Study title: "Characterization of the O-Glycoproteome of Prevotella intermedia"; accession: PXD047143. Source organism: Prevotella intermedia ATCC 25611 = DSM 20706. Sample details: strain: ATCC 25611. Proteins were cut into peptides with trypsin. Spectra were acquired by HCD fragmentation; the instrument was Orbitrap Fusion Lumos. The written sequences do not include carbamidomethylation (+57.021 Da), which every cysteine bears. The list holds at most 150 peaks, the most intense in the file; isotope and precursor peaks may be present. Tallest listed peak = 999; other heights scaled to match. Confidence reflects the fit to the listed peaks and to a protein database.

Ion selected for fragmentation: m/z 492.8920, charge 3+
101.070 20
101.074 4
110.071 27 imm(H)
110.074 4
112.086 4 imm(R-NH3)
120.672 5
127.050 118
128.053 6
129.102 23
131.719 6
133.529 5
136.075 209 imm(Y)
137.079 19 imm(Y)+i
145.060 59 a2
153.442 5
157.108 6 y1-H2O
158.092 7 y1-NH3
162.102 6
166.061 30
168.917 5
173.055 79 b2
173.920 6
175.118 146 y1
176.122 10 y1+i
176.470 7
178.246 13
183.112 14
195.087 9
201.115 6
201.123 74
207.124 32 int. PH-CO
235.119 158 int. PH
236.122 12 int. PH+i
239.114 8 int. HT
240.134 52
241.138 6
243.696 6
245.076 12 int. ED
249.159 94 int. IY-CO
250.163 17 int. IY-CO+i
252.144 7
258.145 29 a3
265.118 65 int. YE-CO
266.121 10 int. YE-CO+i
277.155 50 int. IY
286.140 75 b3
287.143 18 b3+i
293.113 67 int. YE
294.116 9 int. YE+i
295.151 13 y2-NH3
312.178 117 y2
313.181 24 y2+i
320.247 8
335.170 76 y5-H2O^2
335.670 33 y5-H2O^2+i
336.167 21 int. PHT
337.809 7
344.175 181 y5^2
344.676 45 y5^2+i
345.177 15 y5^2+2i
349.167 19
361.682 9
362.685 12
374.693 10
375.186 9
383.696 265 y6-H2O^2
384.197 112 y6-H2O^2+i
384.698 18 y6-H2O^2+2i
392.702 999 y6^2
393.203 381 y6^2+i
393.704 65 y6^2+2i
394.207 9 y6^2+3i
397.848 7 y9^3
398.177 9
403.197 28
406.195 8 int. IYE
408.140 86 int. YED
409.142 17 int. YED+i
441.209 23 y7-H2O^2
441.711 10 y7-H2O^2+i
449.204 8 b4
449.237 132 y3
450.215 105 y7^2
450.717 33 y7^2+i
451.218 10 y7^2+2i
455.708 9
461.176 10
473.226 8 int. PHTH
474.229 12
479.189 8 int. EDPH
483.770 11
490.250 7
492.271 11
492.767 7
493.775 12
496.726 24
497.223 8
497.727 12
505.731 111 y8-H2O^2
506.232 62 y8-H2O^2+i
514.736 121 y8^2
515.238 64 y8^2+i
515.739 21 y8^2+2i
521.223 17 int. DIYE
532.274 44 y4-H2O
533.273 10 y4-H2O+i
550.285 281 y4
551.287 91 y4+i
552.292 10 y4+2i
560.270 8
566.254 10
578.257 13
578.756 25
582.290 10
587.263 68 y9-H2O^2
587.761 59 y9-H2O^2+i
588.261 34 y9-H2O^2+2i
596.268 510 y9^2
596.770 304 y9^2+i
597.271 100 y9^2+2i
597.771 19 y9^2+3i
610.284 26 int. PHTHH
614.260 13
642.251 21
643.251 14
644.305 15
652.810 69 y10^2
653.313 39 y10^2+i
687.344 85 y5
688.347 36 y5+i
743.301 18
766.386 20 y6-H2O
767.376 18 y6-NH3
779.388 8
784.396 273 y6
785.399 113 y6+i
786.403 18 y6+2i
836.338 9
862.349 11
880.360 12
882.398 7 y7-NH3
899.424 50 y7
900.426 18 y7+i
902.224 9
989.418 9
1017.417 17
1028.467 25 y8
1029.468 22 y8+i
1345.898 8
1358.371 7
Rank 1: GDIYEDPHTHHR
Probability correct: 99%
Mods: none
Elemental formula: C63H89N21O21
Error: -0.0 ppm
Intensity explained: 88%
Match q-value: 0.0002
Neutral mass: 1475.654 Da
Order not fixed by the main ion series: G1-D2